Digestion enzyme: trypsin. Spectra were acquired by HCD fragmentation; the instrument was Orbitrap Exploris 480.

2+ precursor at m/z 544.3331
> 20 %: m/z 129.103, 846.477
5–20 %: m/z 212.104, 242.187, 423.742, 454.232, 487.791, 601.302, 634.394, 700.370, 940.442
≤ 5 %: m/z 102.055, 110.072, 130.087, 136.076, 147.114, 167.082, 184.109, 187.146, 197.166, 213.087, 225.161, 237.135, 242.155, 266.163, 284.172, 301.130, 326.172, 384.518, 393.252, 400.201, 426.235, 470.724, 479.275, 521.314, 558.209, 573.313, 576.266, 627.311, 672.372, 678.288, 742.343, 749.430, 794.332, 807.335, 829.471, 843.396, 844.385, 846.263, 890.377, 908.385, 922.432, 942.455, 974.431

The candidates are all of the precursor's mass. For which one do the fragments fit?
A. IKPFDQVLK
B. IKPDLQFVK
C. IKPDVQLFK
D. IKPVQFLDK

B, namely IKPDLQFVK.

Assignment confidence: 99%
Peak identities:
129.103 y1-H2O
130.087 y1-NH3
147.114 y1
225.161 b2-NH3
242.187 b2
326.172 internal-PDL
393.252 y3
423.742 y7(2+)
454.232 internal-PDLQ
479.275 y8-NH3(2+)
487.791 y8(2+)
521.314 y4
601.302 internal-PDLQF
634.394 y5
700.370 internal-PDLQFV
749.430 y6
846.477 y7
Looks chimeric with: YHVYDETIPNPTDENVHK [z=4] - y2 284.172, b2 301.130, b3 400.201, b5 678.288, b6 807.335, b7 908.385